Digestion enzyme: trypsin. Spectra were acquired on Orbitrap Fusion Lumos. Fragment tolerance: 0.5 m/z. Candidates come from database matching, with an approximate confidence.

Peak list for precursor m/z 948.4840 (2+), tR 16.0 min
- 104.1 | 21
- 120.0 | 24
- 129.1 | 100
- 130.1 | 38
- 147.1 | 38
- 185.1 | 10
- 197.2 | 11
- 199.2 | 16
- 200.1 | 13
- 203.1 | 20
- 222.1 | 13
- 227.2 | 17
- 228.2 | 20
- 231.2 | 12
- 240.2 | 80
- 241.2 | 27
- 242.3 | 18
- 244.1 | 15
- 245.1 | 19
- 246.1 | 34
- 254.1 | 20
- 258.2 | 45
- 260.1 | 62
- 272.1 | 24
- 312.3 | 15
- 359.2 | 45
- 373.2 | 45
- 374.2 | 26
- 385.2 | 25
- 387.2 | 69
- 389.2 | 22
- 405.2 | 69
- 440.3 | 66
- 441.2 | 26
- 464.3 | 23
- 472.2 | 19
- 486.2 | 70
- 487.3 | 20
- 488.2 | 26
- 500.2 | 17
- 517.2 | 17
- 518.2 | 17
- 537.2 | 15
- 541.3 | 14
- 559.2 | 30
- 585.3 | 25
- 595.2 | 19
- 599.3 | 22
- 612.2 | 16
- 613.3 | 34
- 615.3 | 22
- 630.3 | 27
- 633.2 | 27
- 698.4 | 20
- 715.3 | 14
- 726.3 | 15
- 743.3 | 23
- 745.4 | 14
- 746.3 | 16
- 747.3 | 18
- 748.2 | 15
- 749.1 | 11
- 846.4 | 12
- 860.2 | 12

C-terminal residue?
It is lysine (K).

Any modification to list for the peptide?
No modification to report.

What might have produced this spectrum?
* EKFMQDASDVMQLLLK [high, 99%]

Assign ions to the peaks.
104.1 (immonium M), 120.0 (immonium F), 129.1 (y1-H2O), 147.1 (y1), 240.2 (b2-H2O), 258.2 (b2), 260.1 (y2), 373.2 (y3), 387.2 (b3-H2O), 405.2 (b3), 486.2 (y4), 487.3 (y4 isotope), 518.2 (b4-H2O), 745.4 (y6), 746.3 (y13^2)